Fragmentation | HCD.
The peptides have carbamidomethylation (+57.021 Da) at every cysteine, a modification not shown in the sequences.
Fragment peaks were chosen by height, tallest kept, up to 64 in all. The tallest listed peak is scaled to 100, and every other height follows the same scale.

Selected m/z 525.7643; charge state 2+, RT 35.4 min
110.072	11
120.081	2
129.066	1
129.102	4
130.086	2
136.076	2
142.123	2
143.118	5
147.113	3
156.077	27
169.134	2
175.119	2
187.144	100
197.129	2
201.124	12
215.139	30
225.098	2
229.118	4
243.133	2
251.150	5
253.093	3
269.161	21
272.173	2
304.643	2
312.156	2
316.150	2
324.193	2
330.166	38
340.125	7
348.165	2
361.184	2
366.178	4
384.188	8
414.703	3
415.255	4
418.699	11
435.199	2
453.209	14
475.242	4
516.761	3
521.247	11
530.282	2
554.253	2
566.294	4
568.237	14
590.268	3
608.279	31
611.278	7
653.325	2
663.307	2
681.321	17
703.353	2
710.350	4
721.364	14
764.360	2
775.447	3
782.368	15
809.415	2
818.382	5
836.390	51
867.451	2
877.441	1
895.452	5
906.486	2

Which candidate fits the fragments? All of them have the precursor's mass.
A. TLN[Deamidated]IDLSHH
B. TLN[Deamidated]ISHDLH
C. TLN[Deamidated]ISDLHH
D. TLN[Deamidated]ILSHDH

Answer B: TLN[Deamidated]ISHDLH. Matched b and y ion counts: 11 for A, 16 for B, 13 for C and 11 for D.

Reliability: high
Ion assignments: Imm-H = 110.072 | y1 = 156.077 | a2 = 187.144 | b2-H2O = 197.129 | IS internal = 201.124 | b2 = 215.139 | SH internal = 225.098 | LN[Deamidated] internal = 229.118 | y2-H2O = 251.150 | HD internal = 253.093 | y2 = 269.161 | y5++ = 304.643 | b3-H2O = 312.156 | N[Deamidated]IS internal = 316.150 | b3 = 330.166 | SHD internal = 340.125 | y6++ = 361.184 | y3-H2O = 366.178 | y3 = 384.188 | y7++ = 418.699 | N[Deamidated]ISH internal = 453.209 | y8++ = 475.242 | precursor-H2O++ = 516.761 | y4 = 521.247 | b5 = 530.282 | y5-H2O = 590.268 | y5 = 608.279 | y6-H2O = 703.353 | y6 = 721.364 | b7-H2O = 764.360 | b7 = 782.368 | y7-H2O = 818.382 | y7 = 836.390 | b8-H2O = 877.441 | b8 = 895.452